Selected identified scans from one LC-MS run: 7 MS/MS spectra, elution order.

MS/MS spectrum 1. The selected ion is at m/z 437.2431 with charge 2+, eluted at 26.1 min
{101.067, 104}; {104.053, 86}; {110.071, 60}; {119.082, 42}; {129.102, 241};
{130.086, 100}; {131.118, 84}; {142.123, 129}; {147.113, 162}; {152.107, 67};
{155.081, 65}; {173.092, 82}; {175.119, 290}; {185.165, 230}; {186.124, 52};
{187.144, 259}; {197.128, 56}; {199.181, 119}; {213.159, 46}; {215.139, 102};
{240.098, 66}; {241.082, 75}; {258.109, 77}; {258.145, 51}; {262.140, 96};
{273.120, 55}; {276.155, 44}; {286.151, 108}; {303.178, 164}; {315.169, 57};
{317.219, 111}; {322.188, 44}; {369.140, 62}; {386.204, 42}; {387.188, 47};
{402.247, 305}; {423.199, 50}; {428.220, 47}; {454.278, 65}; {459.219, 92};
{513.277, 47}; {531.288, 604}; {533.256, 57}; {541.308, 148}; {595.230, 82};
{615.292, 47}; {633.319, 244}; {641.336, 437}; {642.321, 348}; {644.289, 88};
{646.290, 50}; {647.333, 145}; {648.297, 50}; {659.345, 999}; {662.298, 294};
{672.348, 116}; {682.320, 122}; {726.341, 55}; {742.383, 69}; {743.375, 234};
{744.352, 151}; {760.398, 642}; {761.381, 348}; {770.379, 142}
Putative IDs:
1. LTQEVQR | near certain
Elemental formula: C36H64N12O13; Calculated mass: 872.4716 Da; Precursor error: +0.1 ppm; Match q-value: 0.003
Assigned peaks:
{101.067, 104} = n/a; {104.053, 86} = n/a; {110.071, 60} = n/a; {119.082, 42} = n/a; {129.102, 241} = n/a;
{130.086, 100} = n/a; {131.118, 84} = n/a; {142.123, 129} = n/a; {147.113, 162} = n/a; {152.107, 67} = n/a;
{155.081, 65} = n/a; {173.092, 82} = n/a; {175.119, 290} = y1+; {185.165, 230} = n/a; {186.124, 52} = n/a;
{187.144, 259} = a2+; {197.128, 56} = b2-H2O+; {199.181, 119} = n/a; {213.159, 46} = n/a; {215.139, 102} = b2+;
{240.098, 66} = int(QE-H2O); {241.082, 75} = n/a; {258.109, 77} = int(QE); {258.145, 51} = n/a; {262.140, 96} = n/a;
{273.120, 55} = n/a; {276.155, 44} = n/a; {286.151, 108} = y2-NH3+; {303.178, 164} = y2+; {315.169, 57} = n/a;
{317.219, 111} = n/a; {322.188, 44} = n/a; {369.140, 62} = n/a; {386.204, 42} = n/a; {387.188, 47} = n/a;
{402.247, 305} = y3+; {423.199, 50} = n/a; {428.220, 47} = n/a; {454.278, 65} = n/a; {459.219, 92} = n/a;
{513.277, 47} = y4-H2O+; {531.288, 604} = y4+; {533.256, 57} = n/a; {541.308, 148} = n/a; {595.230, 82} = n/a;
{615.292, 47} = n/a; {633.319, 244} = n/a; {641.336, 437} = y5-H2O+; {642.321, 348} = y5-NH3+; {644.289, 88} = n/a;
{646.290, 50} = n/a; {647.333, 145} = n/a; {648.297, 50} = n/a; {659.345, 999} = y5+; {662.298, 294} = n/a;
{672.348, 116} = n/a; {682.320, 122} = n/a; {726.341, 55} = n/a; {742.383, 69} = y6-H2O+; {743.375, 234} = y6-NH3+;
{744.352, 151} = n/a; {760.398, 642} = y6+; {761.381, 348} = n/a; {770.379, 142} = n/a
Probable co-eluting peptide: EAMSHGLK, charge 2, m/z 436.72; its peaks: y1+ 147.11, y3+ 317.22, y4+ 454.28, y5+ 541.31, y6+ 672.35

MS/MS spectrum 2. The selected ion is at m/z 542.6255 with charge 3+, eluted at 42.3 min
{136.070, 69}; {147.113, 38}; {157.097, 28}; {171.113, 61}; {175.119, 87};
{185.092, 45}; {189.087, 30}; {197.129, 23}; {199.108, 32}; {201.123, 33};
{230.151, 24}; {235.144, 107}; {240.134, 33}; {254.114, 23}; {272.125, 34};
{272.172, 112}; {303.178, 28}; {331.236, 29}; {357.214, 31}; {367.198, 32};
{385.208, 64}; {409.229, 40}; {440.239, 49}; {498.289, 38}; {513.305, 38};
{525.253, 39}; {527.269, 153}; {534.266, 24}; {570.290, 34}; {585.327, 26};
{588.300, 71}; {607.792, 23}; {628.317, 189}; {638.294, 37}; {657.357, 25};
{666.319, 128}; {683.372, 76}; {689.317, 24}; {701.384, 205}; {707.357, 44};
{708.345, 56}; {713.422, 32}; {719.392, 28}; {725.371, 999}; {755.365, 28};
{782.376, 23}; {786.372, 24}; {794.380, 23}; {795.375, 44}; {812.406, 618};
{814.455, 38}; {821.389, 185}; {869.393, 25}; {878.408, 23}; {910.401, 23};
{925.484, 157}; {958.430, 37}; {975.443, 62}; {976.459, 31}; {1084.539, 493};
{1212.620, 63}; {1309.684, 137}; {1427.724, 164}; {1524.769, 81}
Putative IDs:
1. STKPSSLLSPTSHQR | near certain
Elemental formula: C68H116N22O24; Calculated mass: 1624.8533 Da; Precursor error: +0.9 ppm; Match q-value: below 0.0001
Assigned peaks:
{136.070, 69} = n/a; {147.113, 38} = n/a; {157.097, 28} = int(PS-CO); {171.113, 61} = n/a; {175.119, 87} = y1+;
{185.092, 45} = int(PS); {189.087, 30} = b2+; {197.129, 23} = n/a; {199.108, 32} = b4-NH3++; {201.123, 33} = int(SL);
{230.151, 24} = int(TK); {235.144, 107} = n/a; {240.134, 33} = n/a; {254.114, 23} = int(PSS-H2O); {272.125, 34} = int(PSS);
{272.172, 112} = n/a; {303.178, 28} = y2+; {331.236, 29} = n/a; {357.214, 31} = n/a; {367.198, 32} = n/a;
{385.208, 64} = int(PSSL); {409.229, 40} = n/a; {440.239, 49} = y3+; {498.289, 38} = int(PSSLL); {513.305, 38} = n/a;
{525.253, 39} = n/a; {527.269, 153} = y4+; {534.266, 24} = n/a; {570.290, 34} = b6-H2O+; {585.327, 26} = int(PSSLLS);
{588.300, 71} = b6+; {607.792, 23} = n/a; {628.317, 189} = y5+; {638.294, 37} = n/a; {657.357, 25} = n/a;
{666.319, 128} = n/a; {683.372, 76} = b7-H2O+; {689.317, 24} = n/a; {701.384, 205} = b7+; {707.357, 44} = y6-H2O+;
{708.345, 56} = y6-NH3+; {713.422, 32} = n/a; {719.392, 28} = y13++; {725.371, 999} = y6+; {755.365, 28} = n/a;
{782.376, 23} = n/a; {786.372, 24} = n/a; {794.380, 23} = n/a; {795.375, 44} = y7-NH3+; {812.406, 618} = y7+;
{814.455, 38} = n/a; {821.389, 185} = n/a; {869.393, 25} = n/a; {878.408, 23} = n/a; {910.401, 23} = n/a;
{925.484, 157} = y8+; {958.430, 37} = n/a; {975.443, 62} = n/a; {976.459, 31} = n/a; {1084.539, 493} = n/a;
{1212.620, 63} = y11+; {1309.684, 137} = y12+; {1427.724, 164} = n/a; {1524.769, 81} = n/a

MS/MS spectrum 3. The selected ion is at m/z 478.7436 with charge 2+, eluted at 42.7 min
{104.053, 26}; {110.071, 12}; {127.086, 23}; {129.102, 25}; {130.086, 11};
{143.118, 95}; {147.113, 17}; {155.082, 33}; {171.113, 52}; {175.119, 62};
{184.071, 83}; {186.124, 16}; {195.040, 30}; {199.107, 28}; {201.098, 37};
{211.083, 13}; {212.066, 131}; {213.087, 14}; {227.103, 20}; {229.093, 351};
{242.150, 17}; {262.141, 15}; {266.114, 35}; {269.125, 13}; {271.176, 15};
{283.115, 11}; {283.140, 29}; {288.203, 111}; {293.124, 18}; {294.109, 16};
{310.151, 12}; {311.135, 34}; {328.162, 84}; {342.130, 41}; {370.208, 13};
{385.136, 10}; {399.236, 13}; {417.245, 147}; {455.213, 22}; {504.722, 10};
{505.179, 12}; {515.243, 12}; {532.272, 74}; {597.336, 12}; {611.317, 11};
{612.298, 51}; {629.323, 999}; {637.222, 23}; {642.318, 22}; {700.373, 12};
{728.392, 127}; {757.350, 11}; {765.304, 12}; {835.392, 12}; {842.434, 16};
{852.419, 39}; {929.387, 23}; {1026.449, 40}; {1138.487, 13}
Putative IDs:
1. NNVPDELR | near certain
Elemental formula: C39H65N13O15; Calculated mass: 955.4723 Da; Precursor error: +0.4 ppm; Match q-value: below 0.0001
Assigned peaks:
{104.053, 26} = n/a; {110.071, 12} = n/a; {127.086, 23} = n/a; {129.102, 25} = n/a; {130.086, 11} = n/a;
{143.118, 95} = n/a; {147.113, 17} = n/a; {155.082, 33} = n/a; {171.113, 52} = n/a; {175.119, 62} = y1+;
{184.071, 83} = n/a; {186.124, 16} = n/a; {195.040, 30} = n/a; {199.107, 28} = n/a; {201.098, 37} = a2+;
{211.083, 13} = b2-H2O+; {212.066, 131} = b2-NH3+; {213.087, 14} = int(PD); {227.103, 20} = n/a; {229.093, 351} = b2+;
{242.150, 17} = n/a; {262.141, 15} = n/a; {266.114, 35} = n/a; {269.125, 13} = n/a; {271.176, 15} = y2-NH3+;
{283.115, 11} = n/a; {283.140, 29} = n/a; {288.203, 111} = y2+; {293.124, 18} = n/a; {294.109, 16} = n/a;
{310.151, 12} = b3-H2O+; {311.135, 34} = b3-NH3+; {328.162, 84} = b3+; {342.130, 41} = int(PDE); {370.208, 13} = n/a;
{385.136, 10} = n/a; {399.236, 13} = y3-H2O+; {417.245, 147} = y3+; {455.213, 22} = int(PDEL); {504.722, 10} = n/a;
{505.179, 12} = n/a; {515.243, 12} = y4-NH3+; {532.272, 74} = y4+; {597.336, 12} = n/a; {611.317, 11} = y5-H2O+;
{612.298, 51} = y5-NH3+; {629.323, 999} = y5+; {637.222, 23} = n/a; {642.318, 22} = n/a; {700.373, 12} = n/a;
{728.392, 127} = y6+; {757.350, 11} = n/a; {765.304, 12} = n/a; {835.392, 12} = n/a; {842.434, 16} = y7+;
{852.419, 39} = n/a; {929.387, 23} = n/a; {1026.449, 40} = n/a; {1138.487, 13} = n/a

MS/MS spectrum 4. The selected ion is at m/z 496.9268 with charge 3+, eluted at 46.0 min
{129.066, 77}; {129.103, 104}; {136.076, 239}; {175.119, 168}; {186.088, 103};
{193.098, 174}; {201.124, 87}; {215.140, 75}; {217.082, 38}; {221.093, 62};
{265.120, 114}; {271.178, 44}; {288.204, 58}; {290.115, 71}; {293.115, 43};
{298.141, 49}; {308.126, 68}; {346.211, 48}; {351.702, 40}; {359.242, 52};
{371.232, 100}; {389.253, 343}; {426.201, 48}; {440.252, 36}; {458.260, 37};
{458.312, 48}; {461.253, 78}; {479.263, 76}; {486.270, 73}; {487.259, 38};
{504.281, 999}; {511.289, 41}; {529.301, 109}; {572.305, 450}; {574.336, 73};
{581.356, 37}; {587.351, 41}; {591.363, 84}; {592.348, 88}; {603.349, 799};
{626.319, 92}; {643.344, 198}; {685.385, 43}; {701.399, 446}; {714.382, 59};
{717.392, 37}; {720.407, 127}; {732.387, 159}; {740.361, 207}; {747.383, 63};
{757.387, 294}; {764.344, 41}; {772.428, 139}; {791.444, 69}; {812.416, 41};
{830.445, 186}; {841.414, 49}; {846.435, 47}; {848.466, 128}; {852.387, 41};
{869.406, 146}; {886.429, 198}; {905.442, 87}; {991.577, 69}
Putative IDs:
1. KLESANNEVDTLR | near certain
Elemental formula: C61H105N19O24; Calculated mass: 1487.7580 Da; Precursor error: +0.4 ppm; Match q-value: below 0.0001
Assigned peaks:
{129.066, 77} = n/a; {129.103, 104} = n/a; {136.076, 239} = n/a; {175.119, 168} = y1+; {186.088, 103} = int(AN);
{193.098, 174} = n/a; {201.124, 87} = n/a; {215.140, 75} = int(TL); {217.082, 38} = int(ES); {221.093, 62} = n/a;
{265.120, 114} = n/a; {271.178, 44} = y2-NH3+; {288.204, 58} = y2+; {290.115, 71} = n/a; {293.115, 43} = n/a;
{298.141, 49} = n/a; {308.126, 68} = n/a; {346.211, 48} = n/a; {351.702, 40} = n/a; {359.242, 52} = n/a;
{371.232, 100} = b3+; {389.253, 343} = y3+; {426.201, 48} = n/a; {440.252, 36} = b4-H2O+; {458.260, 37} = b4+;
{458.312, 48} = n/a; {461.253, 78} = n/a; {479.263, 76} = n/a; {486.270, 73} = y4-H2O+; {487.259, 38} = n/a;
{504.281, 999} = y4+; {511.289, 41} = b5-H2O+; {529.301, 109} = b5+; {572.305, 450} = n/a; {574.336, 73} = n/a;
{581.356, 37} = n/a; {587.351, 41} = n/a; {591.363, 84} = n/a; {592.348, 88} = n/a; {603.349, 799} = y5+;
{626.319, 92} = b6-NH3+; {643.344, 198} = b6+; {685.385, 43} = n/a; {701.399, 446} = n/a; {714.382, 59} = y6-H2O+;
{717.392, 37} = n/a; {720.407, 127} = n/a; {732.387, 159} = y6+; {740.361, 207} = b7-NH3+; {747.383, 63} = n/a;
{757.387, 294} = b7+; {764.344, 41} = n/a; {772.428, 139} = n/a; {791.444, 69} = n/a; {812.416, 41} = n/a;
{830.445, 186} = n/a; {841.414, 49} = n/a; {846.435, 47} = y7+; {848.466, 128} = n/a; {852.387, 41} = n/a;
{869.406, 146} = b8-NH3+; {886.429, 198} = b8+; {905.442, 87} = n/a; {991.577, 69} = n/a
Probable co-eluting peptide: YENEVALR, charge 2, m/z 497.25; its peaks: b2+ 293.12, y3+ 359.24, y4+ 458.31, y5+ 587.35, y6+ 701.40, y7+ 830.45

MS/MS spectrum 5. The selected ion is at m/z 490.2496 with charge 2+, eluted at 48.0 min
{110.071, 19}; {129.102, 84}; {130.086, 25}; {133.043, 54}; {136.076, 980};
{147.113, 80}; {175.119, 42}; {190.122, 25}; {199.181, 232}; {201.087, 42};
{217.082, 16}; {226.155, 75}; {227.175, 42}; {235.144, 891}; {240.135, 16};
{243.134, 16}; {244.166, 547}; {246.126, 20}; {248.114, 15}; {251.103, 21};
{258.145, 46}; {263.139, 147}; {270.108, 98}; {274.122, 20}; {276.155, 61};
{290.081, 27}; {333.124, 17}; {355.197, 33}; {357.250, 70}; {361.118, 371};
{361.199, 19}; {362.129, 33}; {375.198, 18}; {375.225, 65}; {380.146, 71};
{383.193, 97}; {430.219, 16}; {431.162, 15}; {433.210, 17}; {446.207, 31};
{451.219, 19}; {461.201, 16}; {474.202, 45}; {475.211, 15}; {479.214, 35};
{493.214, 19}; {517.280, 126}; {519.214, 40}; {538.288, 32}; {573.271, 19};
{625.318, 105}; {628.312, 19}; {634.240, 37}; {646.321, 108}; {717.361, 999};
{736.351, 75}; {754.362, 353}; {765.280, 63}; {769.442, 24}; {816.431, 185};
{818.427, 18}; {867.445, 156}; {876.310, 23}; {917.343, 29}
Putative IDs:
1. YVAEC(cam)LPK | near certain
Elemental formula: C44H70N10O13S; Calculated mass: 978.4845 Da; Precursor error: +0.2 ppm; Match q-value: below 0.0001
Assigned peaks:
{110.071, 19} = n/a; {129.102, 84} = y1-H2O+; {130.086, 25} = y1-NH3+; {133.043, 54} = immonium C(cam); {136.076, 980} = immonium Y;
{147.113, 80} = y1+; {175.119, 42} = n/a; {190.122, 25} = n/a; {199.181, 232} = n/a; {201.087, 42} = int(AE);
{217.082, 16} = n/a; {226.155, 75} = y2-H2O+; {227.175, 42} = n/a; {235.144, 891} = a2+; {240.135, 16} = n/a;
{243.134, 16} = n/a; {244.166, 547} = y2+; {246.126, 20} = int(C(cam)L-CO); {248.114, 15} = n/a; {251.103, 21} = n/a;
{258.145, 46} = n/a; {263.139, 147} = b2+; {270.108, 98} = n/a; {274.122, 20} = int(C(cam)L); {276.155, 61} = n/a;
{290.081, 27} = int(EC(cam)); {333.124, 17} = n/a; {355.197, 33} = n/a; {357.250, 70} = y3+; {361.118, 371} = int(AEC(cam));
{361.199, 19} = n/a; {362.129, 33} = n/a; {375.198, 18} = n/a; {375.225, 65} = n/a; {380.146, 71} = n/a;
{383.193, 97} = n/a; {430.219, 16} = n/a; {431.162, 15} = n/a; {433.210, 17} = n/a; {446.207, 31} = n/a;
{451.219, 19} = n/a; {461.201, 16} = n/a; {474.202, 45} = int(AEC(cam)L); {475.211, 15} = n/a; {479.214, 35} = n/a;
{493.214, 19} = n/a; {517.280, 126} = y4+; {519.214, 40} = n/a; {538.288, 32} = n/a; {573.271, 19} = n/a;
{625.318, 105} = n/a; {628.312, 19} = y5-H2O+; {634.240, 37} = n/a; {646.321, 108} = y5+; {717.361, 999} = y6+;
{736.351, 75} = n/a; {754.362, 353} = n/a; {765.280, 63} = n/a; {769.442, 24} = n/a; {816.431, 185} = y7+;
{818.427, 18} = n/a; {867.445, 156} = n/a; {876.310, 23} = n/a; {917.343, 29} = n/a
Probable co-eluting peptide: IIESYVEK, charge 2, m/z 490.77; its peaks: b2+ 227.18, y2+ 276.16, y3+ 375.23, y4+ 538.29, y5+ 625.32, y6+ 754.36, y7+ 867.45

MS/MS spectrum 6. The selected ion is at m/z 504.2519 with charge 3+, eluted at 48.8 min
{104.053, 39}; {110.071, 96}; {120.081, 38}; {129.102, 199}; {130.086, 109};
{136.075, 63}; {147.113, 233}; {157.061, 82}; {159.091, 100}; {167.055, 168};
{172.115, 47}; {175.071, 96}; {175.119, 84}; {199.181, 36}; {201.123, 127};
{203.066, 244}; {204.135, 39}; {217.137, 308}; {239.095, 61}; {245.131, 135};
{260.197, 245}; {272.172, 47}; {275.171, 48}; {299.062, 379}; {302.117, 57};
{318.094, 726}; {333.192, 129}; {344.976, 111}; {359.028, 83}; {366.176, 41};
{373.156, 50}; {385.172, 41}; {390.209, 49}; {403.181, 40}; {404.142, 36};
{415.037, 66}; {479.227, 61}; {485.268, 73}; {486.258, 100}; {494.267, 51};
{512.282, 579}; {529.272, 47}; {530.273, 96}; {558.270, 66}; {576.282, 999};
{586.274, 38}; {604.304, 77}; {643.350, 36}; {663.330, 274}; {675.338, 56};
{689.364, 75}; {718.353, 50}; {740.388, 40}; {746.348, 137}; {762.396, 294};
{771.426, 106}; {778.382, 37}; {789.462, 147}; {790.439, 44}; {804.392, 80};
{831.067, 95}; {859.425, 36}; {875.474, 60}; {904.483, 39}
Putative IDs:
1. IAHEFTHAVDASGR | very likely
Elemental formula: C65H99N21O21; Calculated mass: 1509.7324 Da; Precursor error: +0.9 ppm; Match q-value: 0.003
Assigned peaks:
{104.053, 39} = n/a; {110.071, 96} = immonium H; {120.081, 38} = immonium F; {129.102, 199} = n/a; {130.086, 109} = n/a;
{136.075, 63} = n/a; {147.113, 233} = n/a; {157.061, 82} = n/a; {159.091, 100} = n/a; {167.055, 168} = n/a;
{172.115, 47} = n/a; {175.071, 96} = n/a; {175.119, 84} = y1+; {199.181, 36} = n/a; {201.123, 127} = n/a;
{203.066, 244} = n/a; {204.135, 39} = n/a; {217.137, 308} = n/a; {239.095, 61} = n/a; {245.131, 135} = n/a;
{260.197, 245} = n/a; {272.172, 47} = n/a; {275.171, 48} = n/a; {299.062, 379} = n/a; {302.117, 57} = n/a;
{318.094, 726} = n/a; {333.192, 129} = n/a; {344.976, 111} = n/a; {359.028, 83} = n/a; {366.176, 41} = n/a;
{373.156, 50} = n/a; {385.172, 41} = n/a; {390.209, 49} = y4+; {403.181, 40} = n/a; {404.142, 36} = n/a;
{415.037, 66} = n/a; {479.227, 61} = n/a; {485.268, 73} = n/a; {486.258, 100} = n/a; {494.267, 51} = n/a;
{512.282, 579} = n/a; {529.272, 47} = n/a; {530.273, 96} = n/a; {558.270, 66} = n/a; {576.282, 999} = n/a;
{586.274, 38} = y11-H2O++; {604.304, 77} = y6+; {643.350, 36} = n/a; {663.330, 274} = n/a; {675.338, 56} = y7+;
{689.364, 75} = n/a; {718.353, 50} = n/a; {740.388, 40} = n/a; {746.348, 137} = n/a; {762.396, 294} = n/a;
{771.426, 106} = n/a; {778.382, 37} = n/a; {789.462, 147} = n/a; {790.439, 44} = n/a; {804.392, 80} = n/a;
{831.067, 95} = n/a; {859.425, 36} = n/a; {875.474, 60} = n/a; {904.483, 39} = n/a
Probable co-eluting peptide: SDDLPGM(ox)AGK, charge 2, m/z 503.73; its peaks: y1+ 147.11, b2+ 203.07, y2+ 204.14, y3+ 275.17, b3+ 318.09, y5+ 479.23, y6+ 576.28, y7+ 689.36, y8+ 804.39

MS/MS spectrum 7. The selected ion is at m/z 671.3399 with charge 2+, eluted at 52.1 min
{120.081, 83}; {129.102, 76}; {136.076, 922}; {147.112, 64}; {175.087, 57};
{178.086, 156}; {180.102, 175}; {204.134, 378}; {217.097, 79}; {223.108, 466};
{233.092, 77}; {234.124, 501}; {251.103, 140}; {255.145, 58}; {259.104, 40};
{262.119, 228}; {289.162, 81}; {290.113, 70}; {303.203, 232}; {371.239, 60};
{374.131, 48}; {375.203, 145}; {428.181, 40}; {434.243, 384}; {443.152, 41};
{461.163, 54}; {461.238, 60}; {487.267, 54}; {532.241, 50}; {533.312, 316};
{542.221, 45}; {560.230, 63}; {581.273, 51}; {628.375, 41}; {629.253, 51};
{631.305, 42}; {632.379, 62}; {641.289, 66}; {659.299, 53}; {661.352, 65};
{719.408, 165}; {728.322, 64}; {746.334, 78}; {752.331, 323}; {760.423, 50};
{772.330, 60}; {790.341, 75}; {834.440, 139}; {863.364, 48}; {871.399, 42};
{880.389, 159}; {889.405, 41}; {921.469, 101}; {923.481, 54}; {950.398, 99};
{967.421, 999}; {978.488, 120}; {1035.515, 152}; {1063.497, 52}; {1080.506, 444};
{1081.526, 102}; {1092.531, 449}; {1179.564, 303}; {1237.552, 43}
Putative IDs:
1. LM(ox)GTYVVEATNK | very likely
Elemental formula: C58H96N14O20S; Calculated mass: 1340.6646 Da; Precursor error: +0.5 ppm; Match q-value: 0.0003
Assigned peaks:
{120.081, 83} = n/a; {129.102, 76} = y1-H2O+; {136.076, 922} = immonium Y; {147.112, 64} = y1+; {175.087, 57} = n/a;
{178.086, 156} = n/a; {180.102, 175} = n/a; {204.134, 378} = n/a; {217.097, 79} = n/a; {223.108, 466} = n/a;
{233.092, 77} = n/a; {234.124, 501} = n/a; {251.103, 140} = n/a; {255.145, 58} = n/a; {259.104, 40} = n/a;
{262.119, 228} = n/a; {289.162, 81} = n/a; {290.113, 70} = n/a; {303.203, 232} = n/a; {371.239, 60} = n/a;
{374.131, 48} = n/a; {375.203, 145} = n/a; {428.181, 40} = n/a; {434.243, 384} = n/a; {443.152, 41} = n/a;
{461.163, 54} = n/a; {461.238, 60} = n/a; {487.267, 54} = n/a; {532.241, 50} = n/a; {533.312, 316} = n/a;
{542.221, 45} = n/a; {560.230, 63} = n/a; {581.273, 51} = n/a; {628.375, 41} = n/a; {629.253, 51} = n/a;
{631.305, 42} = n/a; {632.379, 62} = n/a; {641.289, 66} = n/a; {659.299, 53} = n/a; {661.352, 65} = y6+;
{719.408, 165} = n/a; {728.322, 64} = n/a; {746.334, 78} = n/a; {752.331, 323} = n/a; {760.423, 50} = y7+;
{772.330, 60} = n/a; {790.341, 75} = n/a; {834.440, 139} = n/a; {863.364, 48} = n/a; {871.399, 42} = n/a;
{880.389, 159} = n/a; {889.405, 41} = n/a; {921.469, 101} = n/a; {923.481, 54} = y8+; {950.398, 99} = n/a;
{967.421, 999} = n/a; {978.488, 120} = n/a; {1035.515, 152} = n/a; {1063.497, 52} = b10-H2O+; {1080.506, 444} = n/a;
{1081.526, 102} = b10+; {1092.531, 449} = n/a; {1179.564, 303} = n/a; {1237.552, 43} = n/a
Probable co-eluting peptide: YSGGGSDSVVMVGK, charge 2, m/z 671.82; its peaks: y2+ 204.13, b2+ 251.10, y3+ 303.20, y4+ 434.24, y5+ 533.31, y6+ 632.38, y7+ 719.41, y8+ 834.44, y9+ 921.47, y10+ 978.49, y11+ 1035.52, y12+ 1092.53, y13+ 1179.56

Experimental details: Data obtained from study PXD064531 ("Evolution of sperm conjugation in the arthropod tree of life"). The study traces how sperm conjugation evolved across arthropods and uses comparative proteomics of spermatostyles (sperm conjugate structures) from true bugs to test for molecular convergence with beetles. Spermatostyles pooled from several males were prepared in two replicate samples per species, each split into four gel slices. The sample: organism: Cuerna striata; material: spermatostyles (pooled from several males); extract: SDS-PAGE gel slice, in-gel tryptic digest; fraction: gel slice 2. The enzyme used for digestion was trypsin. The spectra were recorded on Orbitrap Fusion Lumos.